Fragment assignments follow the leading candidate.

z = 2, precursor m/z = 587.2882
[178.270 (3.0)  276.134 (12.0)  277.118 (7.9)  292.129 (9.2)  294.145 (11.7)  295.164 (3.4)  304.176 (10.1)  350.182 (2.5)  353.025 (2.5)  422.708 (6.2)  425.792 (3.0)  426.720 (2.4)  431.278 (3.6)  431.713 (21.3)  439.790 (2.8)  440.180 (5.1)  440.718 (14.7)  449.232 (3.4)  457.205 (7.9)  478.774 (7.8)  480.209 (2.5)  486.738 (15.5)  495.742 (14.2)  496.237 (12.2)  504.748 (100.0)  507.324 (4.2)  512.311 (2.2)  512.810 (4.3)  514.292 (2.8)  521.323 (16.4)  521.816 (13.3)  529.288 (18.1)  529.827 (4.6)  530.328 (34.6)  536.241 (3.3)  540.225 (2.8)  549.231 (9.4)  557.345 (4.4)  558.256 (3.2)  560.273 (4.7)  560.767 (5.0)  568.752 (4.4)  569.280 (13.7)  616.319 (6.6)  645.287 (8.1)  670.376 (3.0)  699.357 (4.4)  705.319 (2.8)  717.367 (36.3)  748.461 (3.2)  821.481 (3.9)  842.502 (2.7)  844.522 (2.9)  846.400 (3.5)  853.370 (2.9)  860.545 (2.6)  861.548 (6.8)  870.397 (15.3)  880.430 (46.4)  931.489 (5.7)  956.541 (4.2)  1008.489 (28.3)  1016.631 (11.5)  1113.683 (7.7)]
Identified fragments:
y2-H2O 276.13
y2-NH3 277.12
internal YQ 292.13
y2 294.15
b2 304.18
b6-H2O++ 350.18
b7-H2O++ 431.71
y3-NH3 440.18
b7++ 440.72
y3 457.21
internal QSTY 480.21
b8-H2O++ 495.74
b8-NH3++ 496.24
b8++ 504.75
b4 529.29
y4 558.26
b5 616.32
y5 645.29
b6-H2O 699.36
internal PQSTYQ 705.32
b6 717.37
y7-NH3 853.37
y7 870.40
b7 880.43
b8 1008.49
Ranked matches:
1. RFPQSTYQF (confidence 99%)
Monoisotopic mass: 1172.5615 Da
Backbone bonds with an ion: 6 of 8
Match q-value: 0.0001
Order not shown by the fragments: R1-F2, P3-Q4

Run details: Sample from Homo sapiens. Conditions of this sample: extract: HLA ligand immunoaffinity purification; method: Orbitrap Fusion Lumos DDA. The peptides were not produced by a protease digestion step. Spectra were acquired by CID fragmentation.